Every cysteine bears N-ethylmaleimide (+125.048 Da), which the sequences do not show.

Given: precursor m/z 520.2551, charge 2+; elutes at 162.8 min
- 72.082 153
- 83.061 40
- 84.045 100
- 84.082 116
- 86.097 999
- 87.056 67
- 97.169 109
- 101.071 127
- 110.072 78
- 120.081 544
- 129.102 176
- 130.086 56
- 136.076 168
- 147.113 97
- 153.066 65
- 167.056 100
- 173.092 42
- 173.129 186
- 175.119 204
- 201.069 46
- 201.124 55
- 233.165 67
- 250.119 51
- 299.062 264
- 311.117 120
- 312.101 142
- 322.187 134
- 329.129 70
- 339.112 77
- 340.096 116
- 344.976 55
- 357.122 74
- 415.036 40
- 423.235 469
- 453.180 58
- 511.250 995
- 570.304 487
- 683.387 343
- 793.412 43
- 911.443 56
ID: QCLFTFR (99%)
Molecular formula: C48H70N12O12S
Intensity explained: 68%
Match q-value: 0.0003
Protein: Coatomer subunit alpha (alphaCOP, O77285)
Residues: 285-291
Organism: Drosophila melanogaster
Order not shown by the fragments: none
Explained peaks: 175.119 y1 +R, 322.187 y2 +F, 423.235 y3 +T, 570.304 y4 +F, 683.387 y5 +L, 911.443 y6 +C, 357.122 b2 +QC, 339.112 b2-H2O, 340.096 b2-NH3, 453.180 b3-NH3, 101.071 a1, 329.129 a2, 511.250 p-H2O^2, 84.045 Q-NH3 immonium, 86.097 L/I immonium, 120.081 F immonium

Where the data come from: The sample originates from Drosophila melanogaster. Conditions of this sample: strain: S2R+; material: cells; genotype: control knockdown (lacZ dsRNA). The digest was prepared with trypsin. Setup: Q Exactive Plus, HCD.